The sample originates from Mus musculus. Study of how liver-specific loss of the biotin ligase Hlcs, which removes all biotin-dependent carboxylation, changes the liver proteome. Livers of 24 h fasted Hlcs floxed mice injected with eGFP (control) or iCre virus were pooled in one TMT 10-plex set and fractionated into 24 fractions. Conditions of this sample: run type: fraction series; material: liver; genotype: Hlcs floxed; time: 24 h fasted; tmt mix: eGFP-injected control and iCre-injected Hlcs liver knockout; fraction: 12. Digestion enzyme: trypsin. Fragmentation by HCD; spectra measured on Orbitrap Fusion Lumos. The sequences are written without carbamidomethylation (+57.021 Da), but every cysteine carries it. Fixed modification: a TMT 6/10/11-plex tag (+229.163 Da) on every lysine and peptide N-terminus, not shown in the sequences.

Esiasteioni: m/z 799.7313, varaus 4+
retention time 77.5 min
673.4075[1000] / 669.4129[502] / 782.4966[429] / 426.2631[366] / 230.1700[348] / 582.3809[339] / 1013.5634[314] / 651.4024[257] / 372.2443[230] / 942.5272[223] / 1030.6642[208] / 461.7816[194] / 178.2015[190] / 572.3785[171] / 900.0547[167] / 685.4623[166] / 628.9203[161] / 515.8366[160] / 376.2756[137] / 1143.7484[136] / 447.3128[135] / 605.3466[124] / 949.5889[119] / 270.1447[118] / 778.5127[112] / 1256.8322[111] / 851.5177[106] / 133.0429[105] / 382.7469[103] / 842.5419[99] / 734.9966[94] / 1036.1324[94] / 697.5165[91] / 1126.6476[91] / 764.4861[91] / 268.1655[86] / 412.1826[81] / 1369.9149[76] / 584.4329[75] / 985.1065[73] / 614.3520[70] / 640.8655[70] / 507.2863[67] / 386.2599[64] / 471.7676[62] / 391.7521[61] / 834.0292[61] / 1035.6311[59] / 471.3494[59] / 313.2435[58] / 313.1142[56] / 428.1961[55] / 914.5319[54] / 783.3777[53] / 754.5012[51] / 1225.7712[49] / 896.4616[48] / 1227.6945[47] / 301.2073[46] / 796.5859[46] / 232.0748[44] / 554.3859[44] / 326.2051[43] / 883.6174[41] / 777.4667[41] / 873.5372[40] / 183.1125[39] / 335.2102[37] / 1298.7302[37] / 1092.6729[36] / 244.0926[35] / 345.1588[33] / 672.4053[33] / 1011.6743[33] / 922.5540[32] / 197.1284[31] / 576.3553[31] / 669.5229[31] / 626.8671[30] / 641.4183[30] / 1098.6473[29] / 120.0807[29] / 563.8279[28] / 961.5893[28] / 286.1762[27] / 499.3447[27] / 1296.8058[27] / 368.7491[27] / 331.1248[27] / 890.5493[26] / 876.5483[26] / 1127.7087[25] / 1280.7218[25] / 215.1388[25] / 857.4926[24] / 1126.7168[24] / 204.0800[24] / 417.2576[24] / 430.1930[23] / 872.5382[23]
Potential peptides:
* AAPLSLCALTAVDQSVLLLKPEAK (high)
PTMs: only the fixed ones; Chemical formula: C136[13C]12H254N31[15N]3O40S; Monoisotopic mass: 3194.8921 Da; Precursor error: +1.3 ppm; Matched intensity: 73%; Backbone bonds with an ion: 22 of 23; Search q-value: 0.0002; Source protein: Pregnancy zone protein (Pzp, Q61838); Residues: 588-611; Observed mass: 3194.896 Da; Order not fixed by the main ion series: P3-L4
Peak labels: 133.0429 imm(C(cam)) | 197.1284 int LT-H2O | 204.0800 int CA-CO | 215.1388 int LT | 230.1700 tag ion | 232.0748 int CA | 244.0926 int DQ | 268.1655 int ALT-H2O | 286.1762 int ALT | 301.2073 b1+ | 313.1142 int DQS-H2O | 331.1248 int DQS | 345.1588 int LCA | 372.2443 b2+ | 376.2756 y1+ | 430.1930 int VDQS | 447.3128 y2+ | 471.3494 int LK | 515.8366 y5++ | 554.3859 a4+ | 572.3785 y6++ | 576.3553 y3+ | 582.3809 b4+ | 584.4329 int LLK | 628.9203 y7++ | 641.4183 a5+ | 651.4024 b5-H2O+ | 669.4129 b5+ | 673.4075 y4+ | 685.4623 y8++ | 697.5165 int LLLK | 734.9966 y9++ | 754.5012 a6+ | 764.4861 b6-H2O+ | 778.5127 y10++ | 782.4966 b6+ | 834.0292 y11-NH3++ | 842.5419 y11++ | 900.0547 y12++ | 914.5319 a7+ | 942.5272 b7+ | 949.5889 y13++ | 985.1065 y14++ | 1013.5634 b8+ | 1030.6642 y5+ | 1035.6311 y15++ | 1036.1324 y15++ M+1 | 1098.6473 a9+ | 1126.6476 b9+ | 1126.7168 y6-NH3+ | 1143.7484 y6+ | 1227.6945 b10+ | 1256.8322 y7+ | 1280.7218 b11-H2O+ | 1298.7302 b11+ | 1369.9149 y8+